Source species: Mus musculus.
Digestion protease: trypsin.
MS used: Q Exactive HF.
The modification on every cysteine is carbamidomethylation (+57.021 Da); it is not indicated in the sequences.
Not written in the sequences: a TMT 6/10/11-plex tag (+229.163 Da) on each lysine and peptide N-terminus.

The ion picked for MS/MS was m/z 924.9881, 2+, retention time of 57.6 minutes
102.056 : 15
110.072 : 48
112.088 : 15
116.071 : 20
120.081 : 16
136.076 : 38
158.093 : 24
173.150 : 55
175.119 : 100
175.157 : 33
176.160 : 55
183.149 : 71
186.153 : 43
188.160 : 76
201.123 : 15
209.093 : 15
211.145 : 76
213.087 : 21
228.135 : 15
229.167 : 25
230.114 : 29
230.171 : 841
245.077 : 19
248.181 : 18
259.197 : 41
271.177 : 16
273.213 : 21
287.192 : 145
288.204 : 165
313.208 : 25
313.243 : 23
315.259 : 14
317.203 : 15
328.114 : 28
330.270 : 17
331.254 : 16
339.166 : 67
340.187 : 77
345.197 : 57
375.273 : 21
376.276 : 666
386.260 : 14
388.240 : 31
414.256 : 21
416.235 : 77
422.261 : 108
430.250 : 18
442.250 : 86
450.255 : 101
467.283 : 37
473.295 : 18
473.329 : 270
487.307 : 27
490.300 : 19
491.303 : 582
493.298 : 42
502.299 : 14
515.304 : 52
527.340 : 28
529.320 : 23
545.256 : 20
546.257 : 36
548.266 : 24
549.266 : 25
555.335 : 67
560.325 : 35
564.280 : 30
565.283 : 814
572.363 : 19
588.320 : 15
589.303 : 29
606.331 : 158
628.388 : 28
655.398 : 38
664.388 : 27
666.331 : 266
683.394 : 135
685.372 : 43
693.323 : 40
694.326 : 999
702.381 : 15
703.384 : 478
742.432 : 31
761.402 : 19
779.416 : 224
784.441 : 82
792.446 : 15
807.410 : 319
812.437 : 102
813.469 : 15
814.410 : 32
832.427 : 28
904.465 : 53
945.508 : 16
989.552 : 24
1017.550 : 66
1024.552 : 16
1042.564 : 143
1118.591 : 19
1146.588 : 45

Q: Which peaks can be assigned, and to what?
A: 376.276 [y1], 491.303 [y2], 606.331 [y3], 703.384 [y4], 832.427 [y5], 945.508 [y6], 1042.564 [y7], 287.192 [b1], 450.255 [b2], 565.283 [b3], 694.326 [b4], 807.410 [b5], 904.465 [b6], 1017.550 [b7], 1146.588 [b8], 473.295 [y2-H2O], 588.320 [y3-H2O], 589.303 [y3-NH3], 685.372 [y4-H2O], 814.410 [y5-H2O], 1024.552 [y7-H2O], 259.197 [a1], 422.261 [a2], 666.331 [a4], 779.416 [a5], 989.552 [a7], 1118.591 [a8], 183.149 [IP-CO internal], 211.145 [IP internal], 213.087 [PN[+0.9840] internal], 245.077 [DE internal], 328.114 [PN[+0.9840]D internal], 340.187 [EIP internal], 102.056 [imm(E)], 136.076 [imm(Y)], 230.171 [intact tag]

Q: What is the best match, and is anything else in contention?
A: GYDEIPLEPN[+0.9840]DK (99%)

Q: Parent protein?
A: Titin (Ttn, A2ASS6), residues 13130 to 13141.

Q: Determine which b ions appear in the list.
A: b1, b2, b3, b4, b5, b6, b7 and b8.

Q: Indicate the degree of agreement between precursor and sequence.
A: That is an error of +3.1 ppm, since the calculated m/z is 924.9852.

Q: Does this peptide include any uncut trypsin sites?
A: Zero.